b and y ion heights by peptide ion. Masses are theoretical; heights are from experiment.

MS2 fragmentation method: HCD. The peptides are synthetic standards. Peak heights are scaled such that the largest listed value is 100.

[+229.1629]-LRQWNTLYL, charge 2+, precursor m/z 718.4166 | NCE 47
[
132.102[7.89] y1
295.165[26.32] y2
343.254[39.48] b1
407.250[18.42] b4²⁺
464.272[100.00] b5²⁺
499.355[44.73] b2
514.796[25.00] b6²⁺
627.414[13.16] b3
813.493[13.16] b4
927.536[27.64] b5
1028.584[6.58] b6
]

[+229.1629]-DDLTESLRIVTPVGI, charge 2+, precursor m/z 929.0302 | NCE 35
[
189.123[3.00] y2
288.192[4.00] y3
345.197[32.01] b1
385.245[42.99] y4
460.224[100.00] b2
486.292[16.00] y5
573.308[18.99] b3
580.311[35.01] b8²⁺
636.854[22.00] b9²⁺
674.356[14.00] b4
686.388[18.99] b10²⁺
736.912[35.01] b11²⁺
756.935[13.00] y14²⁺
785.438[6.00] b12²⁺
803.398[26.00] b5
834.972[35.01] b13²⁺
863.483[34.01] b14²⁺
890.430[18.01] b6
967.630[5.00] y9
1003.515[9.00] b7
1054.662[20.00] y10
1183.704[10.00] y11
1284.752[16.00] y12
1371.768[8.00] b10
1397.836[26.00] y13
1472.816[4.00] b11
1512.863[8.00] y14
]

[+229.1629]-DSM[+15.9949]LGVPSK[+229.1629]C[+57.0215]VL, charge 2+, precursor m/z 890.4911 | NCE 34
[
231.170[3.00] y2
345.197[46.00] b1
432.229[25.00] b2
466.775[2.00] y6²⁺
579.265[11.00] b3
601.362[1.00] y9²⁺
692.349[6.00] b4
695.394[4.00] b9²⁺
748.459[12.00] y4
749.370[15.00] b5
775.410[14.00] b10²⁺
824.944[5.00] b11²⁺
835.491[7.00] y5
848.439[17.00] b6
932.544[100.00] y6
1031.612[6.00] y7
1088.634[15.00] y8
1201.718[5.00] y9
]

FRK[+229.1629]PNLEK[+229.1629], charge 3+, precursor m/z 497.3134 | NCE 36
[
304.177[10.81] b2
331.221[18.92] b3²⁺
376.276[100.00] y1
415.253[10.81] y5²⁺
436.769[2.70] b5²⁺
505.318[51.37] y2
557.832[16.21] b7²⁺
593.882[24.33] y6²⁺
618.402[13.51] y3
732.445[8.11] y4
829.498[32.42] y5
]

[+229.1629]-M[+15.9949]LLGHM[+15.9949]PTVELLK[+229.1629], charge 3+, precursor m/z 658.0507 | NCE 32
[
376.276[50.98] y1
377.206[2.00] b1
399.231[100.00] b5²⁺
472.748[81.01] b6²⁺
489.360[58.98] y2
490.290[4.00] b2
514.831[24.00] y7²⁺
521.275[1.00] b7²⁺
571.799[11.00] b8²⁺
588.349[6.00] y8²⁺
602.444[46.00] y3
603.374[7.00] b3
621.333[6.00] b9²⁺
656.878[1.00] y9²⁺
660.395[24.00] b4
685.854[16.00] b10²⁺
731.486[68.02] y4
742.396[5.00] b11²⁺
797.454[27.00] b5
798.473[10.00] y12²⁺
798.938[1.00] b12²⁺
830.555[33.01] y5
931.603[12.00] y6
944.490[13.00] b6
1028.655[77.00] y7
1175.691[1.00] y8
]

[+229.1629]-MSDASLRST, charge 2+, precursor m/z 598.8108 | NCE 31
[
207.098[7.14] y2
361.211[14.28] b1
448.243[7.14] b2
495.766[42.85] b7²⁺
539.282[21.42] b8²⁺
563.270[100.00] b3
634.352[92.87] y6
721.339[50.00] b5
834.423[21.42] b6
836.411[35.72] y8
]

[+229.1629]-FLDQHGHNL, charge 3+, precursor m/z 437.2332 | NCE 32
[
132.102[12.00] y1
246.145[6.00] y2
289.146[5.00] y5²⁺
353.175[1.00] y6²⁺
377.239[28.00] b1
383.204[5.00] y3
435.737[12.00] b5²⁺
440.225[9.00] y4
464.248[17.00] b6²⁺
490.323[18.99] b2
532.777[22.00] b7²⁺
577.284[6.00] y5
589.799[10.00] b8²⁺
605.350[100.00] b3
733.408[25.00] b4
870.467[9.00] b5
927.489[14.00] b6
]

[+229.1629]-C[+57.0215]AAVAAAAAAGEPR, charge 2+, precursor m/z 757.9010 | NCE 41
[
175.119[100.00] y1
272.172[74.02] y2
390.201[27.00] b1
461.238[18.99] b2
532.275[38.99] b3
631.344[26.00] b4
671.347[5.00] y7
702.381[22.00] b5
742.384[6.00] y8
773.418[18.99] b6
813.421[6.00] y9
844.455[12.00] b7
884.458[9.00] y10
915.492[8.00] b8
983.527[8.00] y11
1054.564[5.00] y12
1125.601[9.00] y13
]